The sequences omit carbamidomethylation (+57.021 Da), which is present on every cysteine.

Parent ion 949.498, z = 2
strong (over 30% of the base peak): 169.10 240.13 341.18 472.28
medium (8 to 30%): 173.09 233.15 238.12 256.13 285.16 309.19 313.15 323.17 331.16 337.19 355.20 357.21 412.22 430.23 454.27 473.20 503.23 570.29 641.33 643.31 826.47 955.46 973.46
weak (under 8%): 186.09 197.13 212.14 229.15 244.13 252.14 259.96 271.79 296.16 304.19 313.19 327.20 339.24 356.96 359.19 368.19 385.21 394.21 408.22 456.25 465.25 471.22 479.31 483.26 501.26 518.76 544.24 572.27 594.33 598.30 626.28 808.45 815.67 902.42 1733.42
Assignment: ASTAVASAENAVPASVPAATL - 0.90
PTMs: none; Formula: C81H136N22O30; Explained intensity: 61%; Bond coverage: 9 of 20; From protein: Mitochondrial Ribosomal Protein, Large (mrpl-39, Q4W5T0); Measured neutral mass: 1896.981 Da; Specificity: one end was not made by the enzyme
Identified fragments: 233.15 y2, 238.12 PAS-H2O internal, 240.13 PAA internal, 244.13 AAT internal, 256.13 PAS internal, 285.16 NAV internal, 304.19 y3, 313.15 b4-H2O, 331.16 b4, 341.18 PAAT internal, 355.20 VPAS internal, 357.21 y4-H2O, 359.19 STAV internal, 412.22 b5-H2O, 430.23 b5, 454.27 y5-H2O, 472.28 y5, 483.26 b6-H2O, 501.26 b6, 570.29 b7-H2O, 641.33 b8-H2O, 808.45 y9-H2O, 826.47 y9, 902.42 b10, 955.46 b11-H2O, 973.46 b11

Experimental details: In terms of species, the sample is from Caenorhabditis elegans. Sample details: strain: syp-4::ha(ie29); gfp::cosa-1(meIs8); genotype: HA-tagged SYP-4, GFP-tagged COSA-1; material: meiotic nuclei from germline; time: young adult (48 hours after L1); medium: peptone-enriched nematode growth medium with E. coli OP50; treatment: bait: anti-HA antibody (SYP-4::HA); extract: anti-HA immunoprecipitation, in-gel digestion. Protein digestion was performed with chymotrypsin.